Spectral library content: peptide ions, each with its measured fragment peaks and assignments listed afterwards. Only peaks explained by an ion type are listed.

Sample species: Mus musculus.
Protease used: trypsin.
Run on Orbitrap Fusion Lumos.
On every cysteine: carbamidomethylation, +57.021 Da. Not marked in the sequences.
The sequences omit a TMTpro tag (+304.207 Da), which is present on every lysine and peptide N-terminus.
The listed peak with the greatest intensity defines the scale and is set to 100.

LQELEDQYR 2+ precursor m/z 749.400
	101.072; 21.6 = imm(Q)
	136.076; 34.8 = imm(Y)
	158.093; 26.5 = y1-NH3
	175.120; 50.3 = y1
	305.216; 37.8 = cleaved tag
	418.301; 25.1 = b1
	466.241; 100.0 = y3
	546.365; 14.0 = b2
	581.269; 24.4 = y4
	675.405; 27.9 = b3
	823.405; 28.1 = y6
	1032.563; 14.7 = b6
	1080.524; 21.6 = y8
Confidence in the match: confident

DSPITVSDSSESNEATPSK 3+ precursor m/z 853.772
	202.082; 5.1 = internal SN
	203.067; 5.8 = internal SD
	217.083; 5.0 = internal SE
	244.093; 8.6 = internal NE
	305.217; 5.8 = cleaved tag
	318.207; 12.8 = y3 2+
	331.128; 5.9 = internal ESN
	420.244; 19.9 = b1
	451.322; 23.1 = y1
	507.277; 30.8 = b2
	538.353; 24.1 = y2
	635.407; 100.0 = y3
	689.419; 10.8 = a4
	717.412; 45.3 = b4
	736.456; 25.5 = y4
	800.446; 24.7 = b5-H2O
	807.494; 11.2 = y5
	818.459; 37.4 = b5
	899.519; 10.0 = b6-H2O
	917.533; 23.3 = b6
	1004.561; 5.6 = b7
	1119.596; 10.1 = b8
	1120.584; 4.9 = y8-NH3
	1188.604; 9.8 = b9-H2O
Confidence in the match: confident